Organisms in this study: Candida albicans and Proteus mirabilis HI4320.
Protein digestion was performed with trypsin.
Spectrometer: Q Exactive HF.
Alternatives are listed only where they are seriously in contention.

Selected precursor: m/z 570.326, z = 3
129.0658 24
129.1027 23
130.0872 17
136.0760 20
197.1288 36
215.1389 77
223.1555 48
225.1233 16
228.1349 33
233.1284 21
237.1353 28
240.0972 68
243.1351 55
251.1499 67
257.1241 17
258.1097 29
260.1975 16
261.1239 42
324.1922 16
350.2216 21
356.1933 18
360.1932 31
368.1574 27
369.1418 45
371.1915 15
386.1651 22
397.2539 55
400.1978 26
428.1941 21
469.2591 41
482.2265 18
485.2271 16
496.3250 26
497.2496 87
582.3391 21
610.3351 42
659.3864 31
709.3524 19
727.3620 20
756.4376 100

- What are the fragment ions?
  y2 +IK: 260.1975
y3 +H: 397.2539
y4 +V: 496.3250
y5 +Y: 659.3864
y6 +P: 756.4376
b2 +EI: 243.1351
b6: 727.3620
y1-H2O: 129.1027
y1-NH3: 130.0872
b2-H2O: 225.1233
b3-H2O: 324.1922
b6-H2O: 709.3524
a2: 215.1389
internal-VHI: 350.2216
internal-VQQ: 356.1933
internal-PYV: 360.1932
internal-QQE-H2O: 368.1574
internal-QEL: 371.1915
internal-QQE: 386.1651
internal-YVH: 400.1978
internal-PYVH: 497.2496
internal-PYVHI: 610.3351
Y immonium: 136.0760

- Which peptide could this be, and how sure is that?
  {"EIVQQELLPYVHIK": 0.99}

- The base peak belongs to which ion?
  The identity of the m/z 756.4376 peak is y6: the last 6 residues (PYVHIK), charge 1+.

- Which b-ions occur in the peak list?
  b2 and b6.